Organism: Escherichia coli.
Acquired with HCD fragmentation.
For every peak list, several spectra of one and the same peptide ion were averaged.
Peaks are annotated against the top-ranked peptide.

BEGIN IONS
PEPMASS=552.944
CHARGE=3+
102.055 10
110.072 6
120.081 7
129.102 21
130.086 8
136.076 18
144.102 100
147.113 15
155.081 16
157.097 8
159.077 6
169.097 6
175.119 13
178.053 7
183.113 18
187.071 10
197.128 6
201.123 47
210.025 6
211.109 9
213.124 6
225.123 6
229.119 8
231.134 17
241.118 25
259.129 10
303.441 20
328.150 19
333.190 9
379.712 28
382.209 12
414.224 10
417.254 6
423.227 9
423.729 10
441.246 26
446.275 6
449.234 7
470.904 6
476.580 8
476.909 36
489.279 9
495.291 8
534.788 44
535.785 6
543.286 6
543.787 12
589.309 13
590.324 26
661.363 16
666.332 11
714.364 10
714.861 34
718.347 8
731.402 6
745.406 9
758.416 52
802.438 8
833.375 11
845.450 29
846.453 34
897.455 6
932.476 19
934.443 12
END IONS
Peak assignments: y_1 +K at 147.11, y_3 +NR at 417.25, y_5 +GD at 589.31, y_6 +E at 718.35, y_7 +N[Deamidated] at 833.38, y_12++ at 666.33, y_13++ +P at 714.86, y_13+++ at 476.91, b_2 +EV at 229.12, y_1-H2O at 129.10, y_1-NH3 at 130.09, b_2-H2O at 211.11, a_1 at 102.06, a_2 at 201.12
First choice: EVPGVQLTN[Deamidated]EGDNRK
Match confidence: 0.99
Modified residues: deamidation on N9
Formula: C68H113N21O27
Theoretical neutral mass: 1655.8115 Da
Share of listed intensity explained: 23%
From protein: Colicin I receptor (cirA, P17315)
Position in protein: 73-87
Stretches of unproven order: E1-V2, G4-T8, G11-D12, N13-R14